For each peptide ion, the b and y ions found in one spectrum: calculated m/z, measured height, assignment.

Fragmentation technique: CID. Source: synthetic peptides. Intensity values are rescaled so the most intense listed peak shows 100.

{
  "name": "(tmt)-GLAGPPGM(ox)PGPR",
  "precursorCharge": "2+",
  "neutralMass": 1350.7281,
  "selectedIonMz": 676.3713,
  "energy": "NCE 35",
  "ms2": [[1177.624,5,"b11"],[1080.571,8,"b10"],[1065.551,10,"y11"],[1023.549,2,"b9"],[952.467,47,"y10"],[926.497,73,"b8"],[881.430,74,"y9"],[824.408,55,"y8"],[779.461,18,"b7"],[727.356,9,"y7"],[722.440,1,"b6"],[630.303,5,"y6"],[625.387,8,"b5"],[573.281,3,"y5"],[528.334,99,"b4"],[471.313,100,"b3"],[426.246,46,"y4"],[412.708,1,"y8(2+)"],[400.276,85,"b2"],[364.181,1,"y7(2+)"],[329.193,3,"y3"],[287.192,35,"b1"],[272.172,1,"y2"]]
}

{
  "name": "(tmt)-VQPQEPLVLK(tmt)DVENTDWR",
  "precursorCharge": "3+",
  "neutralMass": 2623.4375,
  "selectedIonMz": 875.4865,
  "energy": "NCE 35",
  "ms2": [[1590.998,1,"b10"],[1504.796,1,"y10"],[1391.712,1,"y9"],[1233.740,9,"b9"],[1225.670,5,"b17(2+)"],[1148.610,2,"y17(2+)"],[1132.631,100,"b16(2+)"],[1120.656,2,"b8"],[1084.581,16,"y16(2+)"],[1075.117,2,"b15(2+)"],[1036.055,2,"y15(2+)"],[1034.454,3,"y8"],[1024.593,1,"b14(2+)"],[1021.588,2,"b7"],[972.025,2,"y14(2+)"],[967.572,6,"b13(2+)"],[919.427,8,"y7"],[908.504,1,"b6"],[907.504,9,"y13(2+)"],[903.050,3,"b12(2+)"],[858.978,8,"y12(2+)"],[853.516,32,"b11(2+)"],[820.358,2,"y6"],[811.451,17,"b5"],[802.436,3,"y11(2+)"],[796.003,6,"b10(2+)"],[752.901,11,"y10(2+)"],[691.316,4,"y5"],[682.409,2,"b4"],[554.350,1,"b3"],[457.297,18,"b2"],[361.198,31,"y2"],[329.239,3,"b1"]]
}

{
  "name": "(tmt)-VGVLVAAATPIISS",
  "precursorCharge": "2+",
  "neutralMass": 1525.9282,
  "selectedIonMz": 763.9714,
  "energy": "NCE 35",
  "ms2": [[1221.777,13,"b11"],[1042.614,1,"y11"],[1011.640,100,"b9"],[929.530,3,"y10"],[910.592,49,"b8"],[839.555,24,"b7"],[830.462,8,"y9"],[768.518,9,"b6"],[697.481,18,"b5"],[688.388,12,"y7"],[617.350,33,"y6"],[598.413,7,"b4"],[516.303,39,"y5"],[485.328,3,"b3"],[306.166,3,"y3"]]
}

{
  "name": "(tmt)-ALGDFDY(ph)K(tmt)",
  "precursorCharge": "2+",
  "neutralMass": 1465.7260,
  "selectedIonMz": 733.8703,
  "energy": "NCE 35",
  "ms2": [[1166.533,20,"y7"],[1091.465,11,"b7"],[1053.449,24,"y6"],[996.428,9,"y5"],[881.401,84,"y4"],[848.435,84,"b6"],[619.305,81,"y2"],[586.340,100,"b4"],[583.770,3,"y7(2+)"],[471.313,10,"b3"],[414.291,18,"b2"],[376.276,20,"y1"],[301.207,23,"b1"]]
}

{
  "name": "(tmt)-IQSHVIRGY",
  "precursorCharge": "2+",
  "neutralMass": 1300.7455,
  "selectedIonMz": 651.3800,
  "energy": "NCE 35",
  "ms2": [[959.506,62,"y8"],[907.556,19,"b6"],[831.447,31,"y7"],[794.472,39,"b5"],[744.415,18,"y6"],[695.404,37,"b4"],[607.356,16,"y5"],[560.843,47,"b8(2+)"],[558.345,19,"b3"],[532.332,100,"b7(2+)"],[508.288,14,"y4"],[471.313,30,"b2"],[454.282,13,"b6(2+)"],[397.740,44,"b5(2+)"],[395.204,10,"y3"],[348.206,42,"b4(2+)"],[343.254,26,"b1"]]
}

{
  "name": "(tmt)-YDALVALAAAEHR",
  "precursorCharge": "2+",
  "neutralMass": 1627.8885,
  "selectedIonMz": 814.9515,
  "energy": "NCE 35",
  "ms2": [[1454.784,18,"b12"],[1317.725,43,"b11"],[1236.670,27,"y12"],[1188.683,17,"b10"],[1121.643,99,"y11"],[1117.646,27,"b9"],[1050.605,31,"y10"],[1046.608,34,"b8"],[975.571,37,"b7"],[937.521,54,"y9"],[862.487,53,"b6"],[838.453,66,"y8"],[791.450,57,"b5"],[767.416,28,"y7"],[727.896,12,"b12(2+)"],[692.382,69,"b4"],[654.332,30,"y6"],[618.838,1,"y12(2+)"],[583.295,16,"y5"],[579.298,37,"b3"],[512.258,6,"y4"],[508.260,100,"b2"],[441.220,2,"y3"],[393.234,14,"b1"],[312.178,31,"y2"]]
}

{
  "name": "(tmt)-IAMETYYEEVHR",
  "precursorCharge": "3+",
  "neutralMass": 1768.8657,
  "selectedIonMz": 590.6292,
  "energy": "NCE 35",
  "ms2": [[1458.702,3,"b10"],[1359.634,2,"b9"],[1230.591,2,"b8"],[1101.549,10,"b7"],[1096.506,4,"y8"],[995.458,13,"y7"],[938.485,69,"b6"],[832.395,90,"y6"],[798.384,35,"b11(2+)"],[775.422,79,"b5"],[714.317,3,"y11(2+)"],[678.798,2,"y10(2+)"],[674.374,50,"b4"],[669.331,100,"y5"],[613.278,4,"y9(2+)"],[548.757,27,"y8(2+)"],[545.332,24,"b3"],[540.289,61,"y4"],[498.233,29,"y7(2+)"],[416.701,42,"y6(2+)"],[414.291,11,"b2"],[411.246,25,"y3"],[343.254,4,"b1"],[335.169,4,"y5(2+)"],[312.178,24,"y2"],[175.119,8,"y1"]]
}